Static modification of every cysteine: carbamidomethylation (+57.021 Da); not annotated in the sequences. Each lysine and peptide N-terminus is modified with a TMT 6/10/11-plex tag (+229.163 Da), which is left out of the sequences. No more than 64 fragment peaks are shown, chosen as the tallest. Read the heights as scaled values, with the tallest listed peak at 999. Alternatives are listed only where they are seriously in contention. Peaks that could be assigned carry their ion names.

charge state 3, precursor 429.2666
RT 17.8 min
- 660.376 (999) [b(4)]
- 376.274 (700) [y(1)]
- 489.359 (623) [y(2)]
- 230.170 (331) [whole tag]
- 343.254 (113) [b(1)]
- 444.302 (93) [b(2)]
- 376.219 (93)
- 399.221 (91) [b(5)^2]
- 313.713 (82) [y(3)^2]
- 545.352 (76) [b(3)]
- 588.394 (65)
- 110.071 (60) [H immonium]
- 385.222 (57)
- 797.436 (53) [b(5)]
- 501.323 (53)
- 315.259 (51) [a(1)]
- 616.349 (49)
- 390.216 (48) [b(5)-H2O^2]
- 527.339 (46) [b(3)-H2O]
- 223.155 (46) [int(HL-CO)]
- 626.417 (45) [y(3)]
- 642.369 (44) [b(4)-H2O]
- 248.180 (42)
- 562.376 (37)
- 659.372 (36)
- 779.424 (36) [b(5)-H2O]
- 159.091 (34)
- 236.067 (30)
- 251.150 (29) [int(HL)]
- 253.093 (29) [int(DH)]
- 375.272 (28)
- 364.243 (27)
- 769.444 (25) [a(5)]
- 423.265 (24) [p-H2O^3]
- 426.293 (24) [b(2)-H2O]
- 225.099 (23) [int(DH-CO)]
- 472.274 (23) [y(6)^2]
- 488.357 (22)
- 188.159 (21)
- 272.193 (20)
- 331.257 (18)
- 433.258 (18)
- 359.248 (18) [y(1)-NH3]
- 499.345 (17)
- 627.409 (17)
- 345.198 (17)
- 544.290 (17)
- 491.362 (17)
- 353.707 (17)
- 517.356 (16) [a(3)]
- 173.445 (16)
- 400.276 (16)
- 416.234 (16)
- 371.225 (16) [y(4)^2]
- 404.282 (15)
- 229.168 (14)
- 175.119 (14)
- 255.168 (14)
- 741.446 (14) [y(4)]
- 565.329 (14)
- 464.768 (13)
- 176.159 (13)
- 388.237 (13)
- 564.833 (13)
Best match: LTTDHLK [moderate]; else LTTDHIK [very weak]

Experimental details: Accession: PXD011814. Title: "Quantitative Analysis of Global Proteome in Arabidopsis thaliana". The sample was obtained from Arabidopsis thaliana. Conditions of this sample: material: seedling. Proteins were cut into peptides with trypsin. Peptides were fragmented with HCD and the spectra were recorded on Q Exactive.